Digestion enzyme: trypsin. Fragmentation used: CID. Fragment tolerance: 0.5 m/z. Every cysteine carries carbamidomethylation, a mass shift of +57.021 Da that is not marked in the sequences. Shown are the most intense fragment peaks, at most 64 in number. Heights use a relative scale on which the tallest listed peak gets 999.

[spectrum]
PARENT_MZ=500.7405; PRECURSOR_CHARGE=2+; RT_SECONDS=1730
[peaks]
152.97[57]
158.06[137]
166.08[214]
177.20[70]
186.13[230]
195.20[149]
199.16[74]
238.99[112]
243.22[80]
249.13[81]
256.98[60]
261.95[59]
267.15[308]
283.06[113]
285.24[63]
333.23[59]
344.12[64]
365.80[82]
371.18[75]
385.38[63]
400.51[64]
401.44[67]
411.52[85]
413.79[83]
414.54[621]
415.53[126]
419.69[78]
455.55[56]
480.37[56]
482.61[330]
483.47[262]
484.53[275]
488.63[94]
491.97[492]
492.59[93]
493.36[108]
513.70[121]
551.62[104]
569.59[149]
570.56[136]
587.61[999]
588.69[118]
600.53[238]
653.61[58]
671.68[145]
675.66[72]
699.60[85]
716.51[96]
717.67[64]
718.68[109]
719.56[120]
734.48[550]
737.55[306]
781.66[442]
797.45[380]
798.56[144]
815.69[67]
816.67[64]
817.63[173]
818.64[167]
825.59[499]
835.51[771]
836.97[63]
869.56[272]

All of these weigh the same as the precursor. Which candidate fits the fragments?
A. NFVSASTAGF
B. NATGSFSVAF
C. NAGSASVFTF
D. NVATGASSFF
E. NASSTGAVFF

NAGSASVFTF, option C. Number of matched b and y ions: 4 for A, 6 for B, 14 for C, 5 for D and 5 for E.

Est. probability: 99%
Labelled peaks: {"158.06": "a2", "166.08": "y1", "186.13": "b2", "243.22": "b3", "267.15": "y2", "401.44": "b5", "414.54": "y3", "415.53": "y3 M+1", "491.97": "precursor-H2O 2+", "587.61": "b7", "588.69": "b7 M+1", "600.53": "y5", "653.61": "y6-H2O", "671.68": "y6", "716.51": "b8-H2O", "734.48": "b8", "815.69": "y8", "817.63": "b9-H2O", "835.51": "b9"}